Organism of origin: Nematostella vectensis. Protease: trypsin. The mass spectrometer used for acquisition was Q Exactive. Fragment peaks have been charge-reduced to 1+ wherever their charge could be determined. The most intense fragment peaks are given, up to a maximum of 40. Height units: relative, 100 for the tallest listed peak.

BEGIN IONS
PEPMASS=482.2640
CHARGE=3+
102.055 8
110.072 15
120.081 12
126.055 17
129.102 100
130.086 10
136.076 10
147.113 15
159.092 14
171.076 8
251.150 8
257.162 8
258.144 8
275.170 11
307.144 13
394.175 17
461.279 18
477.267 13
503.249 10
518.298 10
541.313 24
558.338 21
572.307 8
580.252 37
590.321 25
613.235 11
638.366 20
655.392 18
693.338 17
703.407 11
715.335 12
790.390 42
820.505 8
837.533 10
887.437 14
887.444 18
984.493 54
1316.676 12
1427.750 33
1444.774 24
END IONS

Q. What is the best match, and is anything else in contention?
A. KGFKPPPLWSC(cam)K
Confidence: almost certain, 99%

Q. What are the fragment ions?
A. 120.081 = imm F, 129.102 = y1-H2O, 130.086 = y1-NH3, 147.113 = y1, 159.092 = imm W, 307.144 = y2, 394.175 = y3, 541.313 = b5-NH3, 558.338 = b5, 580.252 = y4, 638.366 = b6-NH3, 655.392 = b6, 693.338 = y5, 790.390 = y6, 887.444 = y7, 984.493 = y8, 1316.676 = y11, 1444.774 = parent

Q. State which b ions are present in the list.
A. b5 and b6.

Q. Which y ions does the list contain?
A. y1, y2, y3, y4, y5, y6, y7, y8 and y11.

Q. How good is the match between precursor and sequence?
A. Against the calculated m/z of 482.2638, the error is +0.3 ppm.

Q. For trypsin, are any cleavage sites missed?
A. Missed cleavage count: 1; located after K1.